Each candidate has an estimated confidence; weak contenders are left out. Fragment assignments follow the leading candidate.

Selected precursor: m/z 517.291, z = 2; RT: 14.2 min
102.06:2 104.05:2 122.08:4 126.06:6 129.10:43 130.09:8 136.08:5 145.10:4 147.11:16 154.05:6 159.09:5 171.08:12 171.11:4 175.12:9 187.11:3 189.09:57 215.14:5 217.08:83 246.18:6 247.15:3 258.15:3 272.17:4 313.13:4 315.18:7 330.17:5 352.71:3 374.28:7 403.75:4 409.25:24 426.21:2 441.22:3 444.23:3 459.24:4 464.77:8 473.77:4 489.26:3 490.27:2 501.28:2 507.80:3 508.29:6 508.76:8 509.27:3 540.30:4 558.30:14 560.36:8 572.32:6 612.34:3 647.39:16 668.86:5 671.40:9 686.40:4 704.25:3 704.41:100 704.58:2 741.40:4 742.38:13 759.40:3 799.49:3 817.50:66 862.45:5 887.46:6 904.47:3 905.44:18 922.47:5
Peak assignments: 102.06 [imm E], 129.10 [y1-H2O+], 130.09 [y1-NH3+], 147.11 [y1+], 159.09 [imm W], 171.11 [int. IG], 189.09 [a2+], 217.08 [b2+], 246.18 [y2+], 258.15 [int. IGS], 315.18 [int. WK], 330.17 [b3+], 352.71 [y6++], 374.28 [y3+], 409.25 [y7++], 444.23 [int. IGSW], 459.24 [int. GSWK], 464.77 [y8-H2O++], 473.77 [y8++], 501.28 [int. SWKV], 508.29 [precursor-H2O++], 560.36 [y4+], 647.39 [y5+], 686.40 [y6-H2O+], 704.41 [y6+], 799.49 [y7-H2O+], 817.50 [y7+]
Possible peptides:
#1 SEIGSWKVK	firm
Elemental formula: C47H76N12O14 | Source protein: Pyridoxal 5'-phosphate synthase subunit PdxS (pdxS, A0A8S0XAI0) | Taxon: Acididesulfobacillus acetoxydans

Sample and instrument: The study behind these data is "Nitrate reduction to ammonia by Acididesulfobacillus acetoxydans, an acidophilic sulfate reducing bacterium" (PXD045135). This one is from Acididesulfobacillus acetoxydans. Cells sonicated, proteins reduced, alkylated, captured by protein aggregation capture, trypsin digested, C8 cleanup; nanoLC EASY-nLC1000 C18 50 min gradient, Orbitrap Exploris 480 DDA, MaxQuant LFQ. Conditions of this sample: strain: DSM 29876; material: cells; medium: anoxic basal medium with glycerol and yeast extract; time: mid-exponential phase; treatment: nitrate as electron acceptor (20 mM nitrate). The enzyme used for digestion was trypsin. The fragmentation method was HCD, and the measurements were made on Orbitrap Exploris 480.